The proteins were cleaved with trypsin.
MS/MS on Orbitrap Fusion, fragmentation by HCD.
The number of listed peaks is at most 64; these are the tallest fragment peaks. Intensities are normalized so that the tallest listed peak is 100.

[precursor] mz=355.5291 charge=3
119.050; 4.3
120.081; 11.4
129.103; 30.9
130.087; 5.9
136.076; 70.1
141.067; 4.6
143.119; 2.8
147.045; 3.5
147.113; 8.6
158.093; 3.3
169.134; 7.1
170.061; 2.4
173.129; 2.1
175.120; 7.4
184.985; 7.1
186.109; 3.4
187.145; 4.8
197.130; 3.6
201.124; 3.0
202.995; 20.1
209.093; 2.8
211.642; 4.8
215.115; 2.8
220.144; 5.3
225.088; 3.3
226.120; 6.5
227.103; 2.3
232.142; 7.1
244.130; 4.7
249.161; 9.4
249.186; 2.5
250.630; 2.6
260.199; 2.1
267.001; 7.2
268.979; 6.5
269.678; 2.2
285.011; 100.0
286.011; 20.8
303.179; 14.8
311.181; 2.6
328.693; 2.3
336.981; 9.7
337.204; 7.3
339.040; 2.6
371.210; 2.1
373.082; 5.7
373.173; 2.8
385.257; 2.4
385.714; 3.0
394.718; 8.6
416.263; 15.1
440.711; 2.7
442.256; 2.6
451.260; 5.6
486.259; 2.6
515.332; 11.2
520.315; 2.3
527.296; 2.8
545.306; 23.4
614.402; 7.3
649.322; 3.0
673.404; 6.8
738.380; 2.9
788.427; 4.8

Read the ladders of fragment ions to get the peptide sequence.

Given a precursor m/z of 355.5291 and a charge of 3+, the neutral mass equals 1063.565 Da.

In the y series, reading runs from the C-terminus and begins at water plus a proton (19.018):
y1 175.120: +156.102 = R
y2 232.142: +57.022 = G
y3 303.179: +71.037 = A
y4 416.263: +113.084 = L/I
y5 545.306: +129.043 = E
y6 673.404: +128.098 = K
y7 788.427: +115.023 = D
Delta (MH+ - last y): 276.15 = a gap, perhaps L/I + Y

Partial sequence: <276.15>DKELAGR. Any L could be I.

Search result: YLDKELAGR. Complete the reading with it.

YL accounts for the 276.15 gap (calc. 276.147).
Peptide mass: 1063.566 Da (calculated).

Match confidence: very strong, 99%
Annotated peaks: {"y1": 175.120, "y2": 232.142, "y3": 303.179, "y4": 416.263, "y5": 545.306, "y6": 673.404, "y6++": 337.204, "y7": 788.427, "y7++": 394.718, "y8++": 451.260, "b5": 649.322, "y1-NH3": 158.093, "y2-NH3": 215.115, "y5-H2O": 527.296, "y6-NH3++": 328.693, "y7-H2O++": 385.714, "y8-H2O++": 442.256, "a2": 249.161, "int. DKE": 373.173, "int. LDKE": 486.259, "immonium Y": 136.076}